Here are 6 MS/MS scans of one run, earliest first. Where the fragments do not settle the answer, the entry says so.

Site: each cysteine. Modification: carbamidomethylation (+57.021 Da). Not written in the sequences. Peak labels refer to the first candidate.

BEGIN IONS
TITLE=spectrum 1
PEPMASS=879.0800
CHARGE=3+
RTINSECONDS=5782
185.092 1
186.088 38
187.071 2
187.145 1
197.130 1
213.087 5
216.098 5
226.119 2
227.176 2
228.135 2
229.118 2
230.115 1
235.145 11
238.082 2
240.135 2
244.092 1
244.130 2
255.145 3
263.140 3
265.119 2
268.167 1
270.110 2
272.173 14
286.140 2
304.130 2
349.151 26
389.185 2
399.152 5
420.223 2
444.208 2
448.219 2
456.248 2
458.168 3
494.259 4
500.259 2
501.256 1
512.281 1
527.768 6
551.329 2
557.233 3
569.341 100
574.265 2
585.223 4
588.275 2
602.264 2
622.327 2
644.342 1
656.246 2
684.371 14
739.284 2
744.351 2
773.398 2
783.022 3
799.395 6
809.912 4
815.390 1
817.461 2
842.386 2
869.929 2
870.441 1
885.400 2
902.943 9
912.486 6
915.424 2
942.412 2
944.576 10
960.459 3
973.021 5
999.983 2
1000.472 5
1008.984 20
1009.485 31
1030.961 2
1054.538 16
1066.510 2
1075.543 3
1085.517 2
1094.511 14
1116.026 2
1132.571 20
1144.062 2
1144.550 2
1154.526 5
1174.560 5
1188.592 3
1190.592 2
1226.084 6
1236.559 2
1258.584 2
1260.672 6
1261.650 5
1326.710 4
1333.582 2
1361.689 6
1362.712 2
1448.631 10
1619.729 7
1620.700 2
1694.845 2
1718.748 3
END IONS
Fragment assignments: 272.173: y(2)+ +PR | 569.341: y(5)+ +PTV | 684.371: y(6)+ +D | 799.395: y(7)+ +D | 912.486: y(8)+ +L | 1075.543: y(9)+ +Y | 1132.571: y(10)+ +G | 1260.672: y(11)+ +K | 1361.689: y(12)+ +T | 809.912: y(15)++ +GEA | 902.943: y(17)++ +GE | 960.459: y(18)++ +D | 1008.984: y(19)++ +P | 1094.511: y(21)++ +GN | 1144.062: y(22)++ +V | 186.088: b(2)+ +GQ | 349.151: b(3)+ +Y | 448.219: b(4)+ +V | 255.145: y(2)-NH3+ | 228.135: y(4)-NH3++ | 551.329: y(5)-H2O+ | 622.327: y(11)-NH3++ | 999.983: y(19)-H2O++ | 1000.472: y(19)-NH3++ | 1085.517: y(21)-H2O++ | 602.264: b(6)-NH3+ | 420.223: a(4)+ | 185.092: internal PD-CO | 187.071: internal GE | 197.130: internal VP | 213.087: internal PD | 229.118: internal LD | 235.145: internal YV-CO | 244.092: internal GEG | 263.140: internal YV | 270.110: internal PDG | 399.152: internal PDGE | 1009.485: y(19)++ 13C
Best hit: GQYVGNPDGEGEATKGYLDDPTVPR [near certain]
Organism: Homo sapiens | Order not shown by the fragments: G1-Q2, G5-N6, G9-E10, G11-A13, P21-V23, P24-R25

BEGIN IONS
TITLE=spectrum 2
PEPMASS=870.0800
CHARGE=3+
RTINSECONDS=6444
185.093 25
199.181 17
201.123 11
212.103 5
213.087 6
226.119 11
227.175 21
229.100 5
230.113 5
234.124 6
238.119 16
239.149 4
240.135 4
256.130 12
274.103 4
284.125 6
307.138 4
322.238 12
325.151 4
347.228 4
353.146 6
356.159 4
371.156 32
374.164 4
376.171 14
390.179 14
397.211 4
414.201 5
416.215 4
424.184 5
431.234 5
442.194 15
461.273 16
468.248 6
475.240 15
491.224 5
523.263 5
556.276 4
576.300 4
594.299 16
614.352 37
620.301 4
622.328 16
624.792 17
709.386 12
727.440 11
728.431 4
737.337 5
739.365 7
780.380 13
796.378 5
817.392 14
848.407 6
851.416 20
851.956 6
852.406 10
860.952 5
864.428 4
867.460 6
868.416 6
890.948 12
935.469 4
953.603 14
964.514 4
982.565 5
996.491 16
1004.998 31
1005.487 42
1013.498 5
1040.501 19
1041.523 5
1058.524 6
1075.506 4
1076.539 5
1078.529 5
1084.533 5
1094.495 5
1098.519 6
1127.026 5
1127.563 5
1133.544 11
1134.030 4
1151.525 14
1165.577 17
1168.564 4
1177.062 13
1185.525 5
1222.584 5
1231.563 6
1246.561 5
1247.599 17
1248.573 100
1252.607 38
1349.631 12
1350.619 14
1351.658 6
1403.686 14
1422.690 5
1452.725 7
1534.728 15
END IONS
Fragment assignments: 347.228: y(3)+ +SLK | 461.273: y(4)+ +N | 576.300: y(5)+ +D | 739.365: y(6)+ +Y | 867.460: y(7)+ +K | 996.491: y(8)+ +E | 1133.544: y(9)+ +H | 1247.599: y(10)+ +N | 1403.686: y(12)+ +GV | 1534.728: y(13)+ +M | 817.392: y(14)++ +V | 890.948: y(15)++ +F | 1004.998: y(17)++ +PM | 1040.501: y(18)++ +A | 1177.062: y(21)++ +SAD | 256.130: b(3)+ +SAP | 414.201: b(5)+ +SA | 1231.563: b(23)++ | 1252.607: y(23)-NH3++ | 238.119: b(3)-H2O+ | 325.151: b(4)-H2O+ | 274.103: internal SAD | 284.125: internal DAP | 371.156: internal PSAD | 376.171: internal PMF | 442.194: internal PSADA | 475.240: internal PMFV
Best hit: SAPSADAPMFVMGVNHEKYDNSLK [very likely]
Organism: Homo sapiens | Order not shown by the fragments: S1-P3, S4-A5, P8-M9, G13-V14, S22-L23

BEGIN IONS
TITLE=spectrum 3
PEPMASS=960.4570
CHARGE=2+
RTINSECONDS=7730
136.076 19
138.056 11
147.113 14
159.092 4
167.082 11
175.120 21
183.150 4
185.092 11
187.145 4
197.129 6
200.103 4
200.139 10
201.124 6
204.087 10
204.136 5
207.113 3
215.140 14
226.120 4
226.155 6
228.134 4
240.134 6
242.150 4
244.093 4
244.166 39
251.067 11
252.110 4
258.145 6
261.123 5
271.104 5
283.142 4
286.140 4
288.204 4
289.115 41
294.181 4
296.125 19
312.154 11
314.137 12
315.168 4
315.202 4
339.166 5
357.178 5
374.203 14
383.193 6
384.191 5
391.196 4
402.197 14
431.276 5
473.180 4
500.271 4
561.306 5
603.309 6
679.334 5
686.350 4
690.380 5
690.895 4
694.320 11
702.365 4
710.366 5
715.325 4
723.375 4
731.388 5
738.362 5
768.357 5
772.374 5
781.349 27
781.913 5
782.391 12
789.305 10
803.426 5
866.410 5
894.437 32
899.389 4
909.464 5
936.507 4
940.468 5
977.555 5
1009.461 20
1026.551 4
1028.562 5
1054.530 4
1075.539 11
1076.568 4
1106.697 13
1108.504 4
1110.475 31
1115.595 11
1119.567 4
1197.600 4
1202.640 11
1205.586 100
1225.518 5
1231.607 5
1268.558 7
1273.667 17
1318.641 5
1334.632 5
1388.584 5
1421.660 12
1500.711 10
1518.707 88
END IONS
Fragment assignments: 175.120: y(1)+ +R | 391.196: y(3)+ +SE | 694.320: y(6)+ +TAM | 781.349: y(7)+ +S | 894.437: y(8)+ +I | 1009.461: y(9)+ +D | 1205.586: y(11)+ +PV | 1334.632: y(12)+ +E | 1421.660: y(13)+ +S | 1518.707: y(14)+ +P | 289.115: b(3)+ +SSN | 402.197: b(4)+ +L | 715.325: b(7)+ +PSE | 1500.711: y(14)-H2O+ | 271.104: b(3)-H2O+ | 384.191: b(4)-H2O+ | 261.123: a(3)+ | 374.203: a(4)+ | 167.082: internal PS-H2O | 185.092: internal PS | 197.129: internal PV | 200.139: internal NL-CO | 201.124: internal IS | 228.134: internal NL | 296.125: internal PSE-H2O | 312.154: internal PVD | 314.137: internal PSE | 315.168: internal SNL
Best hit: SSNLPSEPVDISTAMSER [near certain]
Organism: Homo sapiens | Order not shown by the fragments: S1-N3, P8-V9, T13-M15, S16-E17

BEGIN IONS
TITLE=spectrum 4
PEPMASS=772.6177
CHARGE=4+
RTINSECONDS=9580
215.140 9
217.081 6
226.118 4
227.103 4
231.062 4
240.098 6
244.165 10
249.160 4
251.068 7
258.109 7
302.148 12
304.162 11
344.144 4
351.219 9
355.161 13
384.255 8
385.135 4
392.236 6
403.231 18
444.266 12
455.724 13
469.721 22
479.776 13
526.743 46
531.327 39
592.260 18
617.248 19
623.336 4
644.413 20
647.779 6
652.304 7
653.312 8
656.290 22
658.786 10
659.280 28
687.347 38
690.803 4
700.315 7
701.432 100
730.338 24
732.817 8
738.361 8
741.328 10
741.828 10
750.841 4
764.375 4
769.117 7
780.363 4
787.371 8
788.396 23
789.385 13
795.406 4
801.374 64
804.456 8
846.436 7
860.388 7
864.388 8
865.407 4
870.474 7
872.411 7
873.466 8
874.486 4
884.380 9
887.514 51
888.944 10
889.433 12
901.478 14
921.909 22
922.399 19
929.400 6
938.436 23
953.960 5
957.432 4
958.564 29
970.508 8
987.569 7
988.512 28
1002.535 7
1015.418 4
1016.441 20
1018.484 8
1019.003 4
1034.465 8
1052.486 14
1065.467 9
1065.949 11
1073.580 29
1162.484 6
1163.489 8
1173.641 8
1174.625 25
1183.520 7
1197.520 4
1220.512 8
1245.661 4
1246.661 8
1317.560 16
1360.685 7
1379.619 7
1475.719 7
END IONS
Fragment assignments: 304.162: y(2)+ +ER | 403.231: y(3)+ +V | 531.327: y(4)+ +K | 644.413: y(5)+ +I | 701.432: y(6)+ +G | 351.219: y(6)++ | 887.514: y(7)+ +W | 444.266: y(7)++ | 958.564: y(8)+ +A | 479.776: y(8)++ | 1073.580: y(9)+ +D | 1174.625: y(10)+ +T | 1245.661: y(11)+ +A | 623.336: y(11)++ | 1360.685: y(12)+ +D | 1475.719: y(13)+ +D | 738.361: y(13)++ | 888.944: y(16)++ +STL | 1018.484: y(18)++ +MQ | 617.248: b(5)+ | 730.338: b(6)+ +I | 801.374: b(7)+ +A | 938.436: b(8)+ +H | 469.721: b(8)++ | 1052.486: b(9)+ +N | 526.743: b(9)++ | 1183.520: b(10)+ +M | 592.260: b(10)++ | 656.290: b(11)++ +Q | 864.388: b(15)++ | 921.909: b(16)++ +D | 957.432: b(17)++ +A | 1065.467: b(19)++ +TD | 870.474: y(7)-NH3+ | 1034.465: b(9)-H2O+ | 647.779: b(11)-NH3++ | 690.803: b(12)-H2O++ | 741.328: b(13)-H2O++ | 741.828: b(13)-NH3++ | 215.140: internal TL | 217.081: internal TD | 231.062: internal DD | 344.144: internal LDD
Best hit: SDREEIAHNMQSTLDDATDAWGIKVER [near certain]
Organism: Homo sapiens | Order not shown by the fragments: S1-E5, S12-L14, E26-R27

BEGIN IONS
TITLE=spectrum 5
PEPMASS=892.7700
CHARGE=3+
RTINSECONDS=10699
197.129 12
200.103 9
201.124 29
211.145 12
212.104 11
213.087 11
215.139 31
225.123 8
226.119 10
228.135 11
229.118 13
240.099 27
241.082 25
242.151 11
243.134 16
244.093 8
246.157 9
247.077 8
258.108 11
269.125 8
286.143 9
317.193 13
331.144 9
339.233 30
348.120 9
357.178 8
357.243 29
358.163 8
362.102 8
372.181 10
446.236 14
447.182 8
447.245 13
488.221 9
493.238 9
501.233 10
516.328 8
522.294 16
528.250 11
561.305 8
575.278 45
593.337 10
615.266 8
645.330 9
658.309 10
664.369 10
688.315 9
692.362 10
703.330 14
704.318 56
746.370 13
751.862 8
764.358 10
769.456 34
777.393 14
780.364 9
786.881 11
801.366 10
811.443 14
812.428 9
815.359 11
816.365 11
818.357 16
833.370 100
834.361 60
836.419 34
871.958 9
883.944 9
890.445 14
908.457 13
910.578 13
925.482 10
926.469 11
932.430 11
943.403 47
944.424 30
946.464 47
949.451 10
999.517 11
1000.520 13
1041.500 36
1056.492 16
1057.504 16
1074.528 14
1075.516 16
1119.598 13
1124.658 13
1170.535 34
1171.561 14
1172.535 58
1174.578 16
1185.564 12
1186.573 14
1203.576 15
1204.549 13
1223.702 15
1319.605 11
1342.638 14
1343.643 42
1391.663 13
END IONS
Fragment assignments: 246.157: y(2)+ +AR | 317.193: y(3)+ +A | 446.236: y(4)+ +E | 575.278: y(5)+ +E | 704.318: y(6)+ +E | 833.370: y(7)+ +E | 946.464: y(8)+ +L | 1204.549: y(10)+ +EQ(deam) | 815.359: y(7)-H2O+ | 1171.561: b(19)-H2O++ | 816.365: y(7)-H2O+ 13C
Best hit: RKKMAQQMLDLEEQ(deam)LEEEEAAR [toss-up] / RKKMAQQ(deam)MLDLEEQLEEEEAAR [long shot] / RKKMAQ(deam)QMLDLEEQLEEEEAAR [long shot] / RKKMAQQMLDLEEQLEEEEAAR selected as M+1 [long shot]
Organism: Homo sapiens

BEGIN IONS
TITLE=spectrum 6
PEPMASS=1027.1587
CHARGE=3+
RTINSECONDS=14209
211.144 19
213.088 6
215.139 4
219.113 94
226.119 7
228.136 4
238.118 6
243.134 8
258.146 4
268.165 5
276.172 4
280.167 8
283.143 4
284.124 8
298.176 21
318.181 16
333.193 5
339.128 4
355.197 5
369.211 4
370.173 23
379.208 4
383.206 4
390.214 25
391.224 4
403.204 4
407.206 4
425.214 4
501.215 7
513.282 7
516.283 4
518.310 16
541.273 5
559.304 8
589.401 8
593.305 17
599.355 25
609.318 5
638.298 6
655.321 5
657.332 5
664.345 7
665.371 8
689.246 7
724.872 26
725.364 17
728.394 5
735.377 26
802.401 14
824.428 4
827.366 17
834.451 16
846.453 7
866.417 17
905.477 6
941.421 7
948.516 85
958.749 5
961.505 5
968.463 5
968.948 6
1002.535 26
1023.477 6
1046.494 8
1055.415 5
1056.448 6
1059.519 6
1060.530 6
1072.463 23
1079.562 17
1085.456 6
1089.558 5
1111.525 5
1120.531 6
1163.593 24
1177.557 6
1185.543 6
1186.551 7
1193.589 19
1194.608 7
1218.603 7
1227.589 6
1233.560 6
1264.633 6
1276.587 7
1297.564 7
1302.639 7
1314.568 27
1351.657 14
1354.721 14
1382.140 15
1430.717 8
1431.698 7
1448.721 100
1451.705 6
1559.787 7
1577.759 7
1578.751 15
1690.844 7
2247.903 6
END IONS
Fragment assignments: 333.193: y(2)+ +WK | 390.214: y(3)+ +G | 518.310: y(4)+ +K | 665.371: y(5)+ +F | 948.516: y(7)+ +PW | 1079.562: y(8)+ +M | 1193.589: y(9)+ +N | 1264.633: y(10)+ +A | 1351.657: y(11)+ +S | 1448.721: y(12)+ +P | 724.872: y(12)++ | 1577.759: y(13)+ +E | 1690.844: y(14)+ +L | 968.463: y(16)++ +NM | 1111.525: y(19)++ +NGD | 1276.587: y(22)++ +SGW | 219.113: b(2)+ +AF | 318.181: b(3)+ +V | 1430.717: y(12)-H2O+ | 1431.698: y(12)-NH3+ | 211.144: internal PI | 215.139: internal LE-CO | 243.134: internal LE | 258.146: internal ISG | 276.172: internal FK | 280.167: internal PIS-H2O | 298.176: internal PIS | 355.197: internal PISG | 370.173: internal PSAN | 501.215: internal PSANM | 559.304: internal PWFK | 655.321: internal PISGWN | 802.401: internal PWFKGW
Best hit: AFVPISGWNGDNMLEPSANMPWFKGWK [near certain]
Order not shown by the fragments: A1-F2, P4-I5, S6-W8, N9-D11, N12-M13, P21-W22, W26-K27

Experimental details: The sample is from Homo sapiens. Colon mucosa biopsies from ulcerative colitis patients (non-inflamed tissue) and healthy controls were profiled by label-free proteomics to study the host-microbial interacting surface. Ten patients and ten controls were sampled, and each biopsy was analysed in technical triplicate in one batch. Spectra were acquired by HCD fragmentation.